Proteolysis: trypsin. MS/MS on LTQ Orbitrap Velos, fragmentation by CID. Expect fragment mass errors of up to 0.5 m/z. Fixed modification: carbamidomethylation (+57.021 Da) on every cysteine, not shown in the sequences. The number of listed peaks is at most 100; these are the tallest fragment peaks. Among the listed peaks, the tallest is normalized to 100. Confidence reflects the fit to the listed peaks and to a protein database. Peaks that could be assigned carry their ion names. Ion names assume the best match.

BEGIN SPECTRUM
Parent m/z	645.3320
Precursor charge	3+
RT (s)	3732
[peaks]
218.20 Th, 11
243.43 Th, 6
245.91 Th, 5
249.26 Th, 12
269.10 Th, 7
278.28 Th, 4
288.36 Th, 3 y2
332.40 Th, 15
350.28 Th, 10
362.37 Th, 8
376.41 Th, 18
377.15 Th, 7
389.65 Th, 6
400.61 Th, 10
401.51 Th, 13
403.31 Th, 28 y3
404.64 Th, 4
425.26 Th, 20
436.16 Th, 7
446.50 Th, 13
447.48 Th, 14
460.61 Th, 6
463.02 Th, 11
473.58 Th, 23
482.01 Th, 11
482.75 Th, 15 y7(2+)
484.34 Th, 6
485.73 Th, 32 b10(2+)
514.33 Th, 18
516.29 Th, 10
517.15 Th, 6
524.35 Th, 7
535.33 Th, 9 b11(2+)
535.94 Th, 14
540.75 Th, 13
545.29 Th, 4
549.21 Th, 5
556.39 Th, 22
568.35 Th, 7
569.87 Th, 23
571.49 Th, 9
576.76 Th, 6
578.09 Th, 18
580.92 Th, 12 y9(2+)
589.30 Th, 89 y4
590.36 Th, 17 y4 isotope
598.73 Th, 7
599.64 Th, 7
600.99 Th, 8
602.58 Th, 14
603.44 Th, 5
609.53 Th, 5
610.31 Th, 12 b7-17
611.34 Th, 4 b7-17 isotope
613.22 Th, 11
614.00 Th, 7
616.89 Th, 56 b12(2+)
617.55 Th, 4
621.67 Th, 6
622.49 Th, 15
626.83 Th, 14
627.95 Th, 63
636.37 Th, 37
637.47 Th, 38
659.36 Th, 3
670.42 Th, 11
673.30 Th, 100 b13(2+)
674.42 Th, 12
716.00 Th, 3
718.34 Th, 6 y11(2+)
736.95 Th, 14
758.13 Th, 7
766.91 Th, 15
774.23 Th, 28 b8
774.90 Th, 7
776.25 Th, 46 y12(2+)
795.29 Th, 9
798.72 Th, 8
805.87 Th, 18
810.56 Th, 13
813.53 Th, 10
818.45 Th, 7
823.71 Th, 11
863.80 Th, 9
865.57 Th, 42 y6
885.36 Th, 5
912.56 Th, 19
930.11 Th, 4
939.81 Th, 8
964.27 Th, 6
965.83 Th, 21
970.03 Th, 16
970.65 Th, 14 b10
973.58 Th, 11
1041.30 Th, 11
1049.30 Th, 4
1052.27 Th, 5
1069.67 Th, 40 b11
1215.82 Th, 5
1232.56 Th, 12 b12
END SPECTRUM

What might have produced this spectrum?
AGPASDQFPVVYIWDIR (very strong, 99%)

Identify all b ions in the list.
b8, b10, b11, b12 and b13.

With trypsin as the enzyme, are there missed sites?
None present.

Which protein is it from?
Uncharacterized protein (BN1723_011767, A0A0G4LAW1), residues 353 to 369 (not unique: other genes encoding it, 3).